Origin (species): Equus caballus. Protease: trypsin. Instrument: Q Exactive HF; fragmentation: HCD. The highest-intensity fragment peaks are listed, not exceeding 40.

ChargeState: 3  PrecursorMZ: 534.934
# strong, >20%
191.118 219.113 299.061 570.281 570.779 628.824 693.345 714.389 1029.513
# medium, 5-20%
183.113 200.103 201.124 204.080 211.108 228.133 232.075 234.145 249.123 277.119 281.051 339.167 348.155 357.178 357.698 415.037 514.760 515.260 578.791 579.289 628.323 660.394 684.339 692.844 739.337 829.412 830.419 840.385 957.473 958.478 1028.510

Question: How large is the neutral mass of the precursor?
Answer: With 1.00728 as the proton mass, (m/z − 1.00728) × 3 = 1601.780 Da.

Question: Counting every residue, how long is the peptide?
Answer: Residue count: 14.

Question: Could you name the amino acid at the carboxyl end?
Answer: Lysine [K].

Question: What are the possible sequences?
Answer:
#1 AFEVQAQDPNRAEK, secure

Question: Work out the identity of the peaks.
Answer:
- 191.12: a2
- 200.10: internal QA
- 219.11: b2
- 228.13: internal VQ
- 249.12: internal FE-CO
- 277.12: internal FE
- 339.17: internal EVQ-H2O
- 348.16: b3
- 357.18: internal EVQ
- 357.70: y6++
- 514.76: y9++
- 570.28: y10-NH3++
- 570.78: y10-NH3++ isotope
- 578.79: y10++
- 628.32: y11++
- 692.84: y12++
- 714.39: y6
- 829.41: y7
- 957.47: y8
- 1028.51: y9

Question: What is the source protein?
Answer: Solute carrier family 2, facilitated glucose transporter member 3 (SLC2A3, A0A9L0RYT5), residues 480 to 493 (other genes whose proteins hold it: 1).

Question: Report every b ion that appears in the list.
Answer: b2 and b3.